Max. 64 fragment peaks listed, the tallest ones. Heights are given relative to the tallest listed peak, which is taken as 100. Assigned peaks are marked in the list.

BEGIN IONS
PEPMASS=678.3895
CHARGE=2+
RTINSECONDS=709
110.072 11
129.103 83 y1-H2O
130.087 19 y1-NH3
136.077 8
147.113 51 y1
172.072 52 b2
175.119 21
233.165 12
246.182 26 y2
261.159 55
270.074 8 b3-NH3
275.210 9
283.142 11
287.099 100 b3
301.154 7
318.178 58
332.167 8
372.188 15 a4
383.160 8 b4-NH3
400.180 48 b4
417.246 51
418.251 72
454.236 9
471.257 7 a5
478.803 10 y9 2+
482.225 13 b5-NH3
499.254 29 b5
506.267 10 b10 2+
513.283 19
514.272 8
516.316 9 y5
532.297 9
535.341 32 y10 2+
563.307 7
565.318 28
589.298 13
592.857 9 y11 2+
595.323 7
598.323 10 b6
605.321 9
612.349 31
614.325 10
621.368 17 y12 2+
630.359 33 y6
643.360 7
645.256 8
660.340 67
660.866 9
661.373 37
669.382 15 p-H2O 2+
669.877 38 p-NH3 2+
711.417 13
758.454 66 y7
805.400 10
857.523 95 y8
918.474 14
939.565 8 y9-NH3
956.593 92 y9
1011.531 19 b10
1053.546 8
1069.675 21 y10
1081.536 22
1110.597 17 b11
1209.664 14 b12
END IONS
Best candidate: NGDIVVKNGNVVK
Probability: 99%
Modified residues: none
Formula: C58H102N18O19
Theoretical neutral mass: 1354.7569 Da
Precursor error: +5.6 ppm
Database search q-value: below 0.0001
Protein: Tungsten containing formylmethanofuran dehydrogenase, subunit A (fwdA, Q6LXU8)
Residues whose order the peaks leave open: G9-N10

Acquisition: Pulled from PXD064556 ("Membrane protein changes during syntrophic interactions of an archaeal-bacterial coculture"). Species in the dataset: Nitratidesulfovibrio vulgaris str. Hildenborough and Methanococcus maripaludis S2. Experimental condition: treatment: monoculture; material: whole cells; medium: CCMA medium, anaerobic, 37 °C; time: stationary phase. Protease used: trypsin. The spectra come from Orbitrap Exploris 480, and fragmentation was by HCD.